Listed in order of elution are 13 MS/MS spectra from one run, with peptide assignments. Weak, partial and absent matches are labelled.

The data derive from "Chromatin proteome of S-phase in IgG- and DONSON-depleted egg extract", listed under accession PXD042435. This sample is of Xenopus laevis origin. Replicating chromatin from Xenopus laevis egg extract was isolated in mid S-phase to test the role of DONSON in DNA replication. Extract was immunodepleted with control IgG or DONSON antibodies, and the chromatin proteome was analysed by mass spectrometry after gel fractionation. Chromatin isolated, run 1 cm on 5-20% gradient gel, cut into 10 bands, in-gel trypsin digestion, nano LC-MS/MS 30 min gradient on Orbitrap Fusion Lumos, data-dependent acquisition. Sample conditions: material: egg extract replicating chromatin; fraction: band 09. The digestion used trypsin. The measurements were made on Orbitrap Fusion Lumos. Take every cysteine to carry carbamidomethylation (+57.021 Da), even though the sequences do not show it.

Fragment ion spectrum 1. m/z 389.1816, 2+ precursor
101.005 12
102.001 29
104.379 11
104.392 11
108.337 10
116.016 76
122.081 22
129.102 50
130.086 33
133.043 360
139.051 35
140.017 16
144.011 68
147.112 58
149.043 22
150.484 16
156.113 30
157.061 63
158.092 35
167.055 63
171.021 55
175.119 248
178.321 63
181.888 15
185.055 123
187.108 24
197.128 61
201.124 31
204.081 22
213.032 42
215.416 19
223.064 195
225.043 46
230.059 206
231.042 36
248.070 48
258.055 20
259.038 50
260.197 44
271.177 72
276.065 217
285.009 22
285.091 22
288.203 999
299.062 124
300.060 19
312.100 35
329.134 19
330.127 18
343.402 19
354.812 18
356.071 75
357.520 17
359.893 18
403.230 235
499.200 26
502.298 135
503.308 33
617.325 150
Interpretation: unknown

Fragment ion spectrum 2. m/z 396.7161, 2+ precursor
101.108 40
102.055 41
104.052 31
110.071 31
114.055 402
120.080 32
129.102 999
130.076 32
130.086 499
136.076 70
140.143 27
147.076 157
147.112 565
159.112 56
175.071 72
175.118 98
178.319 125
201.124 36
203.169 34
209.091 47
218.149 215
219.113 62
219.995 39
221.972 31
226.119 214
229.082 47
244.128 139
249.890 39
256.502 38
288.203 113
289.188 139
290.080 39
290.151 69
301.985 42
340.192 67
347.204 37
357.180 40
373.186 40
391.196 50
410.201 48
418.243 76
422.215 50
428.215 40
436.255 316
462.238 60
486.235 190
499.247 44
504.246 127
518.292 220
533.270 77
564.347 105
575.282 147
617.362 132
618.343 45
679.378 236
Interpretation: [Acetyl]-ADKFAAK (confident)
PTMs: acetylation on the N-terminus; Chemical formula: C36H57N9O11
Annotated peaks: 147.112 y1, 218.149 y2, 289.188 y3, 436.255 y4, 564.347 y5, 679.378 y6, 340.192 y6++, 114.055 b1, 229.082 b2, 357.180 b3, 504.246 b4, 575.282 b5, 129.102 y1-H2O, 130.086 y1-NH3, 201.124 y2-NH3, 418.243 y4-H2O, 486.235 b4-H2O, 219.113 internal FA, 244.128 internal DK, 290.151 internal FAA, 391.196 internal DKF, 462.238 internal DKFA, 101.108 K immonium, 120.080 F immonium

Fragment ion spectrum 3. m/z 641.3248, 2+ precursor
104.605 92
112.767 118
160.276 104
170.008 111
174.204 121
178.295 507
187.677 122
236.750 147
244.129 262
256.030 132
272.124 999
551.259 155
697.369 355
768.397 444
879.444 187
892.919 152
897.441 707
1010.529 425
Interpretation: DGVIEAGINHEK (probable)
PTMs: none; Chemical formula: C54H88N16O20
Annotated peaks: 697.369 y6, 768.397 y7, 897.441 y8, 1010.529 y9, 272.124 b3, 244.129 a3

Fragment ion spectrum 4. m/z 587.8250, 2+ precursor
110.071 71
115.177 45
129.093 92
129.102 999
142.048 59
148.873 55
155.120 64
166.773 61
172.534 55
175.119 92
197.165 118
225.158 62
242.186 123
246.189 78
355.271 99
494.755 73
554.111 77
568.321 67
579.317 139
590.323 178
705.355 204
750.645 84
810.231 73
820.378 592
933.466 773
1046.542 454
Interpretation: KLIDDTNISR (confident)
PTMs: none; Chemical formula: C49H87N15O18
Annotated peaks: 175.119 y1, 590.323 y5, 705.355 y6, 820.378 y7, 933.466 y8, 1046.542 y9, 242.186 b2, 355.271 b3, 225.158 b2-NH3, 579.317 parent-NH3++

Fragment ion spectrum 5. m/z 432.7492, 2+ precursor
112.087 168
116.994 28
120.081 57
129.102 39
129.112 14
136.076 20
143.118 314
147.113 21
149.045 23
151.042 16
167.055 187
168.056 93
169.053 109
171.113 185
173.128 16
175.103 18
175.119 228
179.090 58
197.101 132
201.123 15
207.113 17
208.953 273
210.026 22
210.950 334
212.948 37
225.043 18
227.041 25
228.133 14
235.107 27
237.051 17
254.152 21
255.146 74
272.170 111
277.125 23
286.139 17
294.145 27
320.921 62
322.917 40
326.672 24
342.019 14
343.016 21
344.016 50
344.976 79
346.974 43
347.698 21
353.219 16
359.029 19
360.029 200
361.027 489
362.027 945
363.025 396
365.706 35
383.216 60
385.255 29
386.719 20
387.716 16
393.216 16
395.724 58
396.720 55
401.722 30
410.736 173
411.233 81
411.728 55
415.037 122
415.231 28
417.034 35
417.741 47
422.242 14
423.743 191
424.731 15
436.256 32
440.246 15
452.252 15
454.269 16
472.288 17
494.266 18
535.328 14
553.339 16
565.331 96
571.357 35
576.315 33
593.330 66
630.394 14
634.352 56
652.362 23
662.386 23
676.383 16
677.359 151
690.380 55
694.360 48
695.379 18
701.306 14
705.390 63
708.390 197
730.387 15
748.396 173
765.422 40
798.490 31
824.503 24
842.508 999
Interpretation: unassigned

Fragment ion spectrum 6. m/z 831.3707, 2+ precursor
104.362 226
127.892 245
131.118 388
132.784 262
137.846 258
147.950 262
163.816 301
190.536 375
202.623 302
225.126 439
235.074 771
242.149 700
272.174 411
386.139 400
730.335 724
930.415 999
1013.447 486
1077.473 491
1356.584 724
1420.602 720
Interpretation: LQDDLM[Oxidation]AEEEEAPR (probable)
PTMs: oxidation on M6; Chemical formula: C67H108N18O29S; From protein: Cell division cycle-associated protein 7 isoform X1 (XB5882685.L, A0A8J0U8Q3); Organism: Xenopus laevis
Annotated peaks: 272.174 y2, 730.335 y6, 930.415 y8, 1077.473 y9, 1420.602 y12, 242.149 b2, 225.126 b2-NH3

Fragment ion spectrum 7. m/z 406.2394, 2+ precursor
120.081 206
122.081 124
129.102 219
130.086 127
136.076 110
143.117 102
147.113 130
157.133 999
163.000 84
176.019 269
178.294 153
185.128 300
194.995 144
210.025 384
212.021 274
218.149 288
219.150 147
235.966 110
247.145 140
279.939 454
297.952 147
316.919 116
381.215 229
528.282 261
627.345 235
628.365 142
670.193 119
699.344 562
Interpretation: ALVFYAK (probable)
PTMs: none; Chemical formula: C41H62N8O9
Annotated peaks: 147.113 y1, 218.149 y2, 381.215 y3, 528.282 y4, 627.345 y5, 185.128 b2, 129.102 y1-H2O, 130.086 y1-NH3, 157.133 a2, 219.150 internal VF-CO, 247.145 internal VF, 120.081 F immonium, 136.076 Y immonium

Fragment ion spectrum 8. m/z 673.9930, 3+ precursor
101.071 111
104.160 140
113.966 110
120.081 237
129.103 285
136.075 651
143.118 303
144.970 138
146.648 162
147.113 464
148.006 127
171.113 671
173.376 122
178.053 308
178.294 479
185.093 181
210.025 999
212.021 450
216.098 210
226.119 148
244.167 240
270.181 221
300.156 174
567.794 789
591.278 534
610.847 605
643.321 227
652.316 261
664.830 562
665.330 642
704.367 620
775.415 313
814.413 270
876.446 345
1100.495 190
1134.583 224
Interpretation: VAVSTEMPSQNTALAEM[Oxidation]PK (probable)
PTMs: oxidation on M17; Chemical formula: C84H142N22O31S2; From protein: Aurora kinase B-A (aurkb-a, Q6DE08); Organism: Xenopus laevis
Annotated peaks: 147.113 y1, 244.167 y2, 591.278 y5, 704.367 y6, 775.415 y7, 876.446 y8, 171.113 b2, 270.181 b3, 129.103 y1-H2O, 143.118 a2, 101.071 Q immonium

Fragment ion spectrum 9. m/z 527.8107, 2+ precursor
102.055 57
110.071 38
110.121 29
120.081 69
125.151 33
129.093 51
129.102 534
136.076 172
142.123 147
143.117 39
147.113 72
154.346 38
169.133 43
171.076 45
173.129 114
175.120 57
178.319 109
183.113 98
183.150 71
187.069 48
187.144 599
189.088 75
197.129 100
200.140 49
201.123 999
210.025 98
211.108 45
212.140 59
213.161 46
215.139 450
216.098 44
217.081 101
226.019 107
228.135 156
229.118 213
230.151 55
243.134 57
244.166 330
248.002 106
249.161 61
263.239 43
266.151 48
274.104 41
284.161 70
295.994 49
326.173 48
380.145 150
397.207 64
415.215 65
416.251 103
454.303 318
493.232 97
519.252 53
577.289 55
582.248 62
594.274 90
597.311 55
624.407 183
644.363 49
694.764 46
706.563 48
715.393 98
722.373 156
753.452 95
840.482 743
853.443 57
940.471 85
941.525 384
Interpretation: ITSEGLPLPK (confident)
PTMs: none; Chemical formula: C48H83N11O15; From protein: J domain-containing protein (XELAEV_18018953mg, A0A974DFX5); Organism: Xenopus laevis
Annotated peaks: 147.113 y1, 244.166 y2, 454.303 y4, 624.407 y6, 753.452 y7, 840.482 y8, 941.525 y9, 215.139 b2, 129.102 y1-H2O, 197.129 b2-H2O, 284.161 b3-H2O, 187.144 a2, 274.104 internal SEG, 397.207 internal EGLP, 102.055 E immonium

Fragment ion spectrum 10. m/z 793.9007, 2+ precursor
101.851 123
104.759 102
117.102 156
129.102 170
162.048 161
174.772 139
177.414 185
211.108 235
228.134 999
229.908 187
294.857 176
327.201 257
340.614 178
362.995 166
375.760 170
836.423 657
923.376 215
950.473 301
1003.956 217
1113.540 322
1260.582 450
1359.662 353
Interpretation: VQVFYNPTTQAYR (probable)
PTMs: none; Chemical formula: C73H107N19O21
Annotated peaks: 836.423 y7, 950.473 y8, 1113.540 y9, 1260.582 y10, 1359.662 y11, 228.134 b2, 327.201 b3, 211.108 b2-NH3

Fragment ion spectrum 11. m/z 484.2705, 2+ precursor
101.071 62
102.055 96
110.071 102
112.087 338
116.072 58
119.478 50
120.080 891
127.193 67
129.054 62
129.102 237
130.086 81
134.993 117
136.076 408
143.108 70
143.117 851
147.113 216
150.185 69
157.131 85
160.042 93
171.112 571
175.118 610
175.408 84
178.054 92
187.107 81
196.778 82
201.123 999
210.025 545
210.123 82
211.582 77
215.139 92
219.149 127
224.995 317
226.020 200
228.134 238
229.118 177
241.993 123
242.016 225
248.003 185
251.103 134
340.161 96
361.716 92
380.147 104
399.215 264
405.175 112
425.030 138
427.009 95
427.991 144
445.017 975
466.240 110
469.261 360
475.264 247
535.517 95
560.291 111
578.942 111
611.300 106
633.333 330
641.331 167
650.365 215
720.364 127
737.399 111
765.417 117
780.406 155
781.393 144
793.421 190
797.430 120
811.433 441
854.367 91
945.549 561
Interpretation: not identified

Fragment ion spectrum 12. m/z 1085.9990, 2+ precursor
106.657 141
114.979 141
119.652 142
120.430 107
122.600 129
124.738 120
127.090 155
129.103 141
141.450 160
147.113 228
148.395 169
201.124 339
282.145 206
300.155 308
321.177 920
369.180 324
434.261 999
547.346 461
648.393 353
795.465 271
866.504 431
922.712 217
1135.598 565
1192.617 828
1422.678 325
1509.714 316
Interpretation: EVASSSTSDDGPGDAFTILSSK (confident)
PTMs: none; Chemical formula: C90H143N23O39; From protein: Core histone macro-H2A (macroh2a2.L, Q7T0S0); Organism: Xenopus laevis
Annotated peaks: 147.113 y1, 321.177 y3, 434.261 y4, 547.346 y5, 648.393 y6, 795.465 y7, 866.504 y8, 1135.598 y11, 1192.617 y12, 1422.678 y14, 1509.714 y15, 300.155 b3, 129.103 y1-H2O, 282.145 b3-H2O, 369.180 b4-H2O, 201.124 a2

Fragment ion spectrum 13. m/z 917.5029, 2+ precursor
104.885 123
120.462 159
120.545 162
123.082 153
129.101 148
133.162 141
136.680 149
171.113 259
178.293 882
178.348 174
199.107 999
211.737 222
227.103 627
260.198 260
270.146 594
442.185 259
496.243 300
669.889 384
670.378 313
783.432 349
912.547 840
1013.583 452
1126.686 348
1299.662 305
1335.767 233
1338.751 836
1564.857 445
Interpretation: TPAPEPDLTPNSLQLLK (probable)
PTMs: none; Chemical formula: C82H136N20O27; From protein: Developmental pluripotency associated 2 L homeolog isoform X1 (dppa2.L, A0A8J0U3V4); Organism: Xenopus laevis
Annotated peaks: 260.198 y2, 912.547 y8, 1013.583 y9, 1126.686 y10, 1338.751 y12, 669.889 y12++, 1564.857 y14, 199.107 b2, 270.146 b3, 496.243 b5, 129.101 y1-H2O, 171.113 a2, 227.103 internal PE